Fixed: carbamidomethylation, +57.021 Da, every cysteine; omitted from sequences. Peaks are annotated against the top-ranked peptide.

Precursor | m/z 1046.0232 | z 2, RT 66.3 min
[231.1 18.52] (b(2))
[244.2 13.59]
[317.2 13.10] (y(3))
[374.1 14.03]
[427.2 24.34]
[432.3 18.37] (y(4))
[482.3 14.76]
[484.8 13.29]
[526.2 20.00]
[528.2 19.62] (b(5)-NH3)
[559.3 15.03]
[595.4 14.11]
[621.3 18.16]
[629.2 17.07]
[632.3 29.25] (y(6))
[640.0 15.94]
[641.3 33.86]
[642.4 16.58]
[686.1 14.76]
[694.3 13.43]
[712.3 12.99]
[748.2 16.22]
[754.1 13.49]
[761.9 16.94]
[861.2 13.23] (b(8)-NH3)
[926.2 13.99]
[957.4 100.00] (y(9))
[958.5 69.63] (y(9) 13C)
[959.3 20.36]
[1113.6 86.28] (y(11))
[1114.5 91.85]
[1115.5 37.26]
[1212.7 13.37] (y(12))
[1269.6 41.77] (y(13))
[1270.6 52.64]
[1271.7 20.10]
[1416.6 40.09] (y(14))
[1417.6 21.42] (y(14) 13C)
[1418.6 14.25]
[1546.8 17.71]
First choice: VMAENEFGVGVPVETVDAVK picked at isotope +1
Chance of being right: 55%
Next best: VMAEN(deam)EFGVGVPVETVDAVK [25%]
Neutral mass: 2090.032 Da (M+1 peak)

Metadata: The sample comes from Homo sapiens. The sample: material: skeletal muscle biopsy; clinical group: healthy (no neuromuscular disorder); extract: whole tissue protein lysate, tryptic digest. The digesting enzyme was trypsin. Recorded with HCD fragmentation (instrument: Orbitrap Fusion Lumos). The fragment scans are low resolution (about ±0.5 m/z).